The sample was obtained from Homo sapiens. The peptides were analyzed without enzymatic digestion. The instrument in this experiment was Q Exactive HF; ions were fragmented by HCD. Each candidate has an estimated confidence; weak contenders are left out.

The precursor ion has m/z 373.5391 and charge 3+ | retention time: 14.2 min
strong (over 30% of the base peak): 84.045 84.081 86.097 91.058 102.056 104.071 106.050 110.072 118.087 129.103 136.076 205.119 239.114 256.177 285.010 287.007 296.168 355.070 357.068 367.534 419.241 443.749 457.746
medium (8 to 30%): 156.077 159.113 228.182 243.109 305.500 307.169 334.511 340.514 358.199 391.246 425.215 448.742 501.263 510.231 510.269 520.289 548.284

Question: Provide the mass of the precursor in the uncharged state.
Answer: Evaluating 3 × (m/z − 1.00728) gives 1117.595 Da.

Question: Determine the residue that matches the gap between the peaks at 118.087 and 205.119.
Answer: Here the gap is 87.032, a match for serine (S) with its residue mass of 87.032.

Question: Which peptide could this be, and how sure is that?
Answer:
1) RVYEKTHSV 99%

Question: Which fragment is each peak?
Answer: Imm-E-H2O 84.045, Imm-K-NH3 84.081, Imm-E 102.056, Imm-H 110.072, y(1) 118.087, Imm-Y 136.076, y(2) 205.119, a(2) 228.182, b(2) 256.177, p-H2O^3 367.534, a(3) 391.246, b(3) 419.241, y(4)-H2O 425.215, b(7)-H2O^2 448.742, b(7)^2 457.746, b(8)^2 501.263, a(4) 520.289, b(4) 548.284

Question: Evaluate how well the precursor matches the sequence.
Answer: Compared with the calculated m/z (373.5366), the error amounts to +6.7 ppm.

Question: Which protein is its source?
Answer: Phosphatidylinositol-3,5-bisphosphate 3-phosphatase MTMR8 (MTMR8, Q96EF0), residues 451 to 459.